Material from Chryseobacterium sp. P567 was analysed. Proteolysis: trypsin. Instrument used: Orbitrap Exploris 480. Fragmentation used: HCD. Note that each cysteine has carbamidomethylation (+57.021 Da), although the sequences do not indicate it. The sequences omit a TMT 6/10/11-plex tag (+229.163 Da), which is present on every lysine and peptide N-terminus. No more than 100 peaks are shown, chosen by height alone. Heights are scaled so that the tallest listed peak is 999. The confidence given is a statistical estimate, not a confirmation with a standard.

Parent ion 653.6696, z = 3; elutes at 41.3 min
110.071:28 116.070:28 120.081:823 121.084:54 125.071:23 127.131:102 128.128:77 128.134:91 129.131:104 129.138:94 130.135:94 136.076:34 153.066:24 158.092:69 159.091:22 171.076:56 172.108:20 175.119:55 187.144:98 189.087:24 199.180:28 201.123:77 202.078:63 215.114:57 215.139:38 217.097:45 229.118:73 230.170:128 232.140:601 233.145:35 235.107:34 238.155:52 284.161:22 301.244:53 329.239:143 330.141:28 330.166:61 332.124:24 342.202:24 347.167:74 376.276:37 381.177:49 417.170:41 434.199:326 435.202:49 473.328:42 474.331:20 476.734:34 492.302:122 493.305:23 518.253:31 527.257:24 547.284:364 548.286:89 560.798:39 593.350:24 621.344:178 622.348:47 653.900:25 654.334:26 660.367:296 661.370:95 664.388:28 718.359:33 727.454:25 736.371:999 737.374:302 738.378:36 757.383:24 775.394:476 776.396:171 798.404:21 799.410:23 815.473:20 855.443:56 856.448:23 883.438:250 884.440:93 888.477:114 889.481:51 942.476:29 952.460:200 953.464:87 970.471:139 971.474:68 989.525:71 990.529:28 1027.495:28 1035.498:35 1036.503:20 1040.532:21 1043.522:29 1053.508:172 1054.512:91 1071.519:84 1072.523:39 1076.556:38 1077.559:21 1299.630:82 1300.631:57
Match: VYEDFSTLDLISDGR
Certainty: 99%
Alternative assignments: n/a
PTMs: only the fixed ones
Formula: C84[13C]4H136N19[15N]O30
Calculated mass: 1957.9836 Da
Error: +1.7 ppm
Share of listed intensity explained: 91%
What each peak is: 120.08 (imm F) | 121.08 (imm F 13C) | 127.13 (reporter) | 128.13 (reporter) | 128.13 (reporter) | 129.13 (reporter) | 129.14 (reporter) | 130.14 (reporter) | 136.08 (imm Y) | 158.09 (y(1)-17) | 171.08 (internal ST-18) | 175.12 (y(1)) | 187.14 (internal TL-28) | 189.09 (internal ST) | 201.12 (internal IS) | 215.11 (y(2)-17) | 215.14 (internal TL) | 217.10 (internal FS-18) | 229.12 (internal LD) | 230.17 (intact tag) | 232.14 (y(2)) | 233.15 (y(2) 13C) | 235.11 (internal FS) | 301.24 (a(1)) | 329.24 (b(1)) | 330.14 (y(3)-17) | 330.17 (internal TLD) | 342.20 (internal LDL) | 347.17 (y(3)) | 417.17 (y(4)-17) | 434.20 (y(4)) | 435.20 (y(4) 13C) | 492.30 (b(2)) | 493.31 (b(2) 13C) | 547.28 (y(5)) | 548.29 (y(5) 13C) | 593.35 (a(3)) | 621.34 (b(3)) | 622.35 (b(3) 13C) | 660.37 (y(6)) | 661.37 (y(6) 13C) | 718.36 (b(4)-18) | 736.37 (b(4)) | 737.37 (b(4) 13C) | 738.38 (b(4) 13C2) | 757.38 (y(7)-18) | 775.39 (y(7)) | 776.40 (y(7) 13C) | 855.44 (a(5)) | 856.45 (a(5) 13C) | 883.44 (b(5)) | 884.44 (b(5) 13C) | 888.48 (y(8)) | 889.48 (y(8) 13C) | 942.48 (a(6)) | 952.46 (b(6)-18) | 953.46 (b(6)-18 13C) | 970.47 (b(6)) | 971.47 (b(6) 13C) | 989.53 (y(9)) | 990.53 (y(9) 13C) | 1043.52 (a(7)) | 1053.51 (b(7)-18) | 1054.51 (b(7)-18 13C) | 1071.52 (b(7)) | 1072.52 (b(7) 13C) | 1076.56 (y(10)) | 1077.56 (y(10) 13C) | 1299.63 (b(9)) | 1300.63 (b(9) 13C)